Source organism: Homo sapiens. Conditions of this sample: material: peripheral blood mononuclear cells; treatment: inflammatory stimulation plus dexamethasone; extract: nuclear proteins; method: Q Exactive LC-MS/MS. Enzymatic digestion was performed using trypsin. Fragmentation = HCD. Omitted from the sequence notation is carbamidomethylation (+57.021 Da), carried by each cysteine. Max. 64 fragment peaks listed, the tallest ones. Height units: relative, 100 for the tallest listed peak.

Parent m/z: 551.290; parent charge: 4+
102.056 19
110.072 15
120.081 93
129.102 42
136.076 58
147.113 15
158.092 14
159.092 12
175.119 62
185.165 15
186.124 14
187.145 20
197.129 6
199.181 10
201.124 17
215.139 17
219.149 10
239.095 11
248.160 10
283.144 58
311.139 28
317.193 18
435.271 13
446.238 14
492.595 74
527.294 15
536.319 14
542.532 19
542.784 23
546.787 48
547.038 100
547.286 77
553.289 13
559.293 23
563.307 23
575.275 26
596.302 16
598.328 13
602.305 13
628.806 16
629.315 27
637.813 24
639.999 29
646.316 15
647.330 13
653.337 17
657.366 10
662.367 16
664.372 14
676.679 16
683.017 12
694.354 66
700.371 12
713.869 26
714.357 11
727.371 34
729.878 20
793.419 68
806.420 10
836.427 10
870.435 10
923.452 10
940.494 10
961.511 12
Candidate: QRLEAEAGRFRELAEEAAR, probability 99%
Modified residues: none | Protein match: Plectin (PLEC, Q15149) | Neutral mass: 2201.131 Da | Order taken from the database: Q1-R2, A7-R9, F10-L13
Peak annotations: 547.038 prec-NH3(4+), 120.081 F immonium, 547.286 prec-NH3(4+) iso1, 492.595 y13(3+), 694.354 y12-NH3(2+), 175.119 y1, 546.787 prec-H2O(4+), 727.371 b6, 639.999 y17(3+), 629.315 b16(3+), 713.869 b12-NH3(2+), 575.275 y5, 559.293 y15(3+), 729.878 y13-NH3(2+), 102.056 E immonium, 317.193 y3, 596.302 y10(2+), 676.679 b18(3+), 527.294 b4, 646.316 y6, 446.238 y4, 158.092 y1-NH3, 598.328 b5, 602.305 y16(3+), 870.435 y8-H2O